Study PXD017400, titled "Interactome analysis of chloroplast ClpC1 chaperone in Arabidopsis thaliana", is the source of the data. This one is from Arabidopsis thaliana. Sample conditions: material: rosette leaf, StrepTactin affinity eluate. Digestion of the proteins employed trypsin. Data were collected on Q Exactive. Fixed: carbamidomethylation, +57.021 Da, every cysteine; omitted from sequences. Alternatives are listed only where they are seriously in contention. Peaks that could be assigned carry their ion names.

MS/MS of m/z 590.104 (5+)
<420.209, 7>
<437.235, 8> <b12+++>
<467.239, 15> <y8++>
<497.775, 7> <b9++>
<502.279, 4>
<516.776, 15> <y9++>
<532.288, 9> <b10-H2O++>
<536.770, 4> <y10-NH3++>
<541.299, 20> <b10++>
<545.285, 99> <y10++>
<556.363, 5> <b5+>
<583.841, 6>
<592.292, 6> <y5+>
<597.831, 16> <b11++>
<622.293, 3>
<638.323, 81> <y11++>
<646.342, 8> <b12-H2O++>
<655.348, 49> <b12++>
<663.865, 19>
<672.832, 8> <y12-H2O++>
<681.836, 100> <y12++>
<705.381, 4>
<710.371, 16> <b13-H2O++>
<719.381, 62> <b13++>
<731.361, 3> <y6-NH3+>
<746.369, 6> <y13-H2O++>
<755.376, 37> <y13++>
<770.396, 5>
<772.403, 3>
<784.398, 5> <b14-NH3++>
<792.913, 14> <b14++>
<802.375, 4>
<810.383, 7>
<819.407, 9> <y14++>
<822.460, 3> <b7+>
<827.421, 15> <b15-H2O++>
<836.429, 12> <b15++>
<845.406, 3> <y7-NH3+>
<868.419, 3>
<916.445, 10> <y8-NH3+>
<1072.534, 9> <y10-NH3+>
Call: RLTGKHETASIDQFSWGVANRGCSIR (prob. 99%)
Mods: only the fixed ones; Elemental formula: C125H200N42O39S; Calculated mass: 2945.4679 Da; Explained intensity: 91%; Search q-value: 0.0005; Measured neutral mass: 2945.484 Da; Order taken from the database: R1-K5, H6-E7, T8-A9, A19-R21, G22-R26